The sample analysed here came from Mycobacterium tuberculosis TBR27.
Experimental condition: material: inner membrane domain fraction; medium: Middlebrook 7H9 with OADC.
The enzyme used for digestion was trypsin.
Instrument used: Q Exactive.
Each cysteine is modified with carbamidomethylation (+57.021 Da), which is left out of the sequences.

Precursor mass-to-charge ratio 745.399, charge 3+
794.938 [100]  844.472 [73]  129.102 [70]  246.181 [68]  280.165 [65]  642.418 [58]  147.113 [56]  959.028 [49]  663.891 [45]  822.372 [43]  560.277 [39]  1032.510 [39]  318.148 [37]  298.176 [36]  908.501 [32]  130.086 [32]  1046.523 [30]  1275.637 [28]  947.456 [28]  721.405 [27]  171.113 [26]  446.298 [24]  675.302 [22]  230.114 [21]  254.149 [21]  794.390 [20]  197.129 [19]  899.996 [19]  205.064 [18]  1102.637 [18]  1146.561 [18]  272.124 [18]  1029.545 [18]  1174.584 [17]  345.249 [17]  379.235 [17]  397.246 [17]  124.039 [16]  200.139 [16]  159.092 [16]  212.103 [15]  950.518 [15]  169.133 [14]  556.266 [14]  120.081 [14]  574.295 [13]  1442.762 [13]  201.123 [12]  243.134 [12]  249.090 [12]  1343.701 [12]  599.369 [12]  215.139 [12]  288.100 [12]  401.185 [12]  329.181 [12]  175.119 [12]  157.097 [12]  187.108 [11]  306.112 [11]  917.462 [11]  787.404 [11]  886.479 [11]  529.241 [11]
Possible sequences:
1. LGM[Oxidation]TQVFDESNRVVPVTVVK 99%
PTMs: oxidation on M3 | Theoretical neutral mass: 2233.1777 Da | Matched intensity: 67% | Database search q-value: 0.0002 | Measured neutral mass: 2233.175 Da | Order taken from the database: L1-G2, S10-V14, P15-V16
Assigned peaks: y(14)++ = 794.938, y(15)++ = 844.472, y(1)-H2O = 129.102, y(2) = 246.181, internal PVT-H2O = 280.165, y(6) = 642.418, y(1) = 147.113, y(17)++ = 959.028, y(12)++ = 663.891, b(3) = 318.148, internal PVT = 298.176, y(16)++ = 908.501, y(1)-NH3 = 130.086, y(13)++ = 721.405, b(2) = 171.113, y(4) = 446.298, internal TQ = 230.114, b(3)-CH4SO = 254.149, internal VP = 197.129, y(16)-NH3++ = 899.996, internal GM[Oxidation] = 205.064, y(3) = 345.249, internal VPVT = 397.246, internal TQ-H2O = 212.103, y(17)-NH3++ = 950.518, internal VP-CO = 169.133, Imm-F = 120.081, internal VT = 201.123, internal M[Oxidation]T = 249.090, y(11)++ = 599.369, y(4)-NH3++ = 215.139, internal GM[Oxidation]T-H2O = 288.100, b(4)-H2O = 401.185, internal TQV = 329.181, internal GM[Oxidation]T = 306.112, b(5)-H2O = 529.241